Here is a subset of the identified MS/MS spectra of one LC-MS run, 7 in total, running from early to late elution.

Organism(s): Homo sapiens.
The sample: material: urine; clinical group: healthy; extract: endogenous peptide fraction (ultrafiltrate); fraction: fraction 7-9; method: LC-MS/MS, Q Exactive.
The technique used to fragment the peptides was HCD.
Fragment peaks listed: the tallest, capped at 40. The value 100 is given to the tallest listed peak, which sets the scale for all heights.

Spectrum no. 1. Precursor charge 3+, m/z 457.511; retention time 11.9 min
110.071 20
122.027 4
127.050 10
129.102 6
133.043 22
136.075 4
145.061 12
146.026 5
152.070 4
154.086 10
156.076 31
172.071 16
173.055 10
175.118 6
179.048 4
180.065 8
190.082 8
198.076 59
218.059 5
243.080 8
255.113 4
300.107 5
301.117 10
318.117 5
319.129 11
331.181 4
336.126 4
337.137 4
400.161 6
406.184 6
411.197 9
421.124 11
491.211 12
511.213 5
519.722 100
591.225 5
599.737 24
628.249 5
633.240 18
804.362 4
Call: DGC[Carbamidomethyl]GC[Carbamidomethyl]C[Carbamidomethyl]RVC[Carbamidomethyl]AR - secure, 99%
Theoretical neutral mass: 1369.5108 Da
Intensity explained: 45%
Backbone bonds with an ion: 8 of 10
Fragment annotation:
m/z 519.722: y(8)^2
m/z 599.737: y(9)^2
m/z 133.043: imm C(cam)
m/z 145.061: a(2)
m/z 491.211: y(7)^2
m/z 173.055: b(2)
m/z 411.197: y(6)^2
m/z 406.184: y(3)
m/z 175.118: y(1)
m/z 400.161: y(9)^3
m/z 628.249: y(10)^2
m/z 591.225: y(9)-NH3^2
m/z 511.213: y(8)-NH3^2
m/z 331.181: y(5)^2
m/z 804.362: y(6)-NH3

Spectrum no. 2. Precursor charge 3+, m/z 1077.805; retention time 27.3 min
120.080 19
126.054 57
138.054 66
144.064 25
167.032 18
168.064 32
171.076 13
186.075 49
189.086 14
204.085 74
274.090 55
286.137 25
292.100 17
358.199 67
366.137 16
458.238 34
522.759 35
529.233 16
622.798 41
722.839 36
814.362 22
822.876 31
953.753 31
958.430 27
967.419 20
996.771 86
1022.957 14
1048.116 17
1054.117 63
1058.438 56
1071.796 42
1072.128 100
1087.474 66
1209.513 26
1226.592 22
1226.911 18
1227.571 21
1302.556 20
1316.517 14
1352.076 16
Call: GGEERVGEEDEEAAEAEAEAEEAERARQNA - probable, 90%
Theoretical neutral mass: 3230.3832 Da
Intensity explained: 55%
Backbone bonds with an ion: 12 of 29
Fragment annotation:
m/z 1072.128: precursor-NH3^3
m/z 996.771: y(27)^3
m/z 358.199: y(6)^2
m/z 1087.474: y(20)^2
m/z 1058.438: b(10)
m/z 1071.796: precursor-H2O^3
m/z 622.798: y(11)^2
m/z 722.839: y(13)^2
m/z 522.759: y(9)^2
m/z 458.238: y(8)^2
m/z 822.876: y(15)^2
m/z 958.430: y(18)^2
m/z 1209.513: y(22)^2
m/z 286.137: int VGE
m/z 814.362: b(8)
m/z 1227.571: y(11)-NH3
m/z 1352.076: y(25)^2
m/z 529.233: b(5)
m/z 1022.957: y(19)^2
m/z 1316.517: b(12)

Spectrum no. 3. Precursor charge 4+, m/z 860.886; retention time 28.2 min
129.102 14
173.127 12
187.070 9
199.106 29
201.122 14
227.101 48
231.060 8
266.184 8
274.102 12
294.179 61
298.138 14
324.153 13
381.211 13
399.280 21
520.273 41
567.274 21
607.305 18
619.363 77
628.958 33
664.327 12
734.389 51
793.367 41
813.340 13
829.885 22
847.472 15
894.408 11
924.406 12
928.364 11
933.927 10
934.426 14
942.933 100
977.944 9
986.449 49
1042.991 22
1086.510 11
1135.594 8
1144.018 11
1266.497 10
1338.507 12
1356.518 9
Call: PEPPVSGEMDDN[Deamidated]SLSPEAC[Carbamidomethyl]YEC[Carbamidomethyl]KINGYPKR - probable, 90%; or PEPPVSGEMDDNSLSPEAC[Carbamidomethyl]YEC[Carbamidomethyl]KINGYPKR as its M+1 isotope - outside chance, 5%
Deamidation and a 13C precursor both add about 1 Da.
Theoretical neutral mass: 3439.5007 Da
Intensity explained: 83%
Backbone bonds with an ion: 17 of 29
Fragment annotation (top candidate):
m/z 942.933: y(15)^2
m/z 294.179: int PPV
m/z 734.389: y(6)
m/z 986.449: y(16)^2
m/z 227.101: b(2)
m/z 520.273: b(5)
m/z 793.367: b(8)
m/z 628.958: y(15)^3
m/z 199.106: a(2)
m/z 1042.991: y(17)^2
m/z 829.885: y(13)^2
m/z 567.274: int PPVSGE
m/z 607.305: b(6)
m/z 847.472: y(7)
m/z 934.426: y(15)-NH3^2
m/z 298.138: int PEA
m/z 201.122: int SL
m/z 381.211: int PPVS
m/z 324.153: b(3)
m/z 924.406: b(9)
m/z 274.102: int SGE
m/z 664.327: b(7)
m/z 1338.507: b(13)-H2O
m/z 173.127: int SL-CO
m/z 894.408: y(14)^2
m/z 1144.018: y(19)^2
m/z 1086.510: y(18)^2
m/z 933.927: y(15)-H2O^2
m/z 187.070: int GE
m/z 1356.518: b(13)
m/z 977.944: y(16)-NH3^2
m/z 1135.594: y(9)
m/z 231.060: int DD

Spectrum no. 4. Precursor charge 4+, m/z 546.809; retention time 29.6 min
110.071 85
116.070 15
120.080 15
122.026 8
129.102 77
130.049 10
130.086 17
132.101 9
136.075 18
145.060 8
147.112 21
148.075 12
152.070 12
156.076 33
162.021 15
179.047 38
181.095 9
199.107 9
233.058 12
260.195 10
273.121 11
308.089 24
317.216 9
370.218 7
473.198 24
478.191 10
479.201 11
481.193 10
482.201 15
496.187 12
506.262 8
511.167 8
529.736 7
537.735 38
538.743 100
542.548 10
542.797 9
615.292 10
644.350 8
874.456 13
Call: KDLKEGLLLYHTENNVGLK - probable, 90%
Theoretical neutral mass: 2183.1950 Da
Intensity explained: 36%
Backbone bonds with an ion: 5 of 18
Fragment annotation:
m/z 110.071: imm H
m/z 129.102: y(1)-H2O
m/z 147.112: y(1)
m/z 136.075: imm Y
m/z 130.086: y(1)-NH3
m/z 874.456: y(8)
m/z 260.195: y(2)
m/z 542.548: precursor-NH3^4
m/z 542.797: precursor-NH3^4 iso1
m/z 317.216: y(3)
m/z 506.262: y(9)^2

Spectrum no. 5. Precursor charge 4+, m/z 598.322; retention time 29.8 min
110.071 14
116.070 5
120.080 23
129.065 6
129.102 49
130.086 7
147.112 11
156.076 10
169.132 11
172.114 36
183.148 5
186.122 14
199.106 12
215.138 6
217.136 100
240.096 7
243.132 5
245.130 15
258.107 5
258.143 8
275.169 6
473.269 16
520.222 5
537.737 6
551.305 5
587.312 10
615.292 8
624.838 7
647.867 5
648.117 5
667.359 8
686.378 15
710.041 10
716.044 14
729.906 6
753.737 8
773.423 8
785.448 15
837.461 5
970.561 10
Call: MIEQNTKSPLFMGKVVNPTQK - secure, 99%
Theoretical neutral mass: 2389.2498 Da
Intensity explained: 74%
Backbone bonds with an ion: 14 of 20
Fragment annotation:
m/z 217.136: a(2)
m/z 129.102: y(1)-H2O
m/z 120.080: imm F
m/z 473.269: y(4)
m/z 686.378: y(6)
m/z 245.130: b(2)
m/z 785.448: y(7)
m/z 186.122: int GK
m/z 716.044: y(19)^3
m/z 199.106: int PT
m/z 147.112: y(1)
m/z 970.561: y(9)
m/z 587.312: y(5)
m/z 753.737: y(20)^3
m/z 773.423: y(14)^2
m/z 258.143: y(2)-NH3
m/z 624.838: y(11)^2
m/z 130.086: y(1)-NH3
m/z 240.096: int EQ-H2O
m/z 275.169: y(2)
m/z 215.138: int IE-CO
m/z 729.906: y(13)^2
m/z 243.132: int IE
m/z 551.305: y(10)^2
m/z 837.461: y(15)^2
m/z 258.107: int EQ

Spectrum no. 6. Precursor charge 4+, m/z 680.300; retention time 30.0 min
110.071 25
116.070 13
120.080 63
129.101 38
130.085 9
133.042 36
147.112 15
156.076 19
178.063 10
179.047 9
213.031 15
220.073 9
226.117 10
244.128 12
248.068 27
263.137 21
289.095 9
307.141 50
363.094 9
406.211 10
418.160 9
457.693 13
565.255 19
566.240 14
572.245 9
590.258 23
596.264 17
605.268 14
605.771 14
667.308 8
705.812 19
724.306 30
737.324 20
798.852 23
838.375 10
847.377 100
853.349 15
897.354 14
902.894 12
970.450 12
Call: SC[Carbamidomethyl]DKVFC[Carbamidomethyl]QPWQRC[Carbamidomethyl]IEGTC[Carbamidomethyl]VC[Carbamidomethyl]K - secure, 99%
Theoretical neutral mass: 2717.1641 Da
Intensity explained: 75%
Backbone bonds with an ion: 14 of 20
Fragment annotation:
m/z 847.377: y(13)^2
m/z 120.080: imm F
m/z 307.141: y(2)
m/z 129.101: y(1)-H2O
m/z 133.042: imm C(cam)
m/z 724.306: y(6)
m/z 248.068: b(2)
m/z 798.852: y(12)^2
m/z 590.258: b(5)
m/z 737.324: b(6)
m/z 705.812: y(11)^2
m/z 565.255: y(13)^3
m/z 853.349: y(7)
m/z 147.112: y(1)
m/z 897.354: b(7)
m/z 566.240: y(4)
m/z 244.128: int DK
m/z 902.894: y(14)-NH3^2
m/z 838.375: y(13)-H2O^2
m/z 226.117: int QP
m/z 406.211: y(3)
m/z 130.085: y(1)-NH3
m/z 572.245: b(5)-H2O
m/z 363.094: b(3)
m/z 289.095: int C[Carbamidomethyl]Q
m/z 220.073: a(2)

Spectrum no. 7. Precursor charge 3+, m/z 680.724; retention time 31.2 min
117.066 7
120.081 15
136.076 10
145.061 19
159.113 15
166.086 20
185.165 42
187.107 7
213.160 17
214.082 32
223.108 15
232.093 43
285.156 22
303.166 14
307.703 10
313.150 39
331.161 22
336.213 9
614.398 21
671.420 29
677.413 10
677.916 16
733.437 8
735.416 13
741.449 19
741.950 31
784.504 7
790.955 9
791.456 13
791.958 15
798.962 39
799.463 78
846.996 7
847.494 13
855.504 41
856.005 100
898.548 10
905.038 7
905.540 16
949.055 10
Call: SGSVIDQSRVLNLGPITRK - secure, 99%
Theoretical neutral mass: 2039.1487 Da
Intensity explained: 63%
Backbone bonds with an ion: 10 of 18
Fragment annotation:
m/z 232.093: b(3)
m/z 185.165: int VI-CO
m/z 855.504: y(15)^2
m/z 313.150: b(4)-H2O
m/z 798.962: y(14)^2
m/z 214.082: b(3)-H2O
m/z 741.950: y(13)^2 iso1
m/z 671.420: y(6)
m/z 285.156: int NLG
m/z 331.161: b(4)
m/z 614.398: y(5)
m/z 741.449: y(13)^2
m/z 145.061: b(2)
m/z 213.160: int VI
m/z 677.916: y(12)^2 iso1
m/z 159.113: int SV-CO
m/z 303.166: a(4)
m/z 847.494: y(15)-NH3^2 iso1
m/z 307.703: y(5)^2
m/z 898.548: y(8)
m/z 677.413: y(12)^2
m/z 336.213: y(6)^2
m/z 846.996: y(15)-NH3^2
m/z 905.038: y(16)^2
m/z 117.066: a(2)
m/z 187.107: int SV
m/z 784.504: y(7)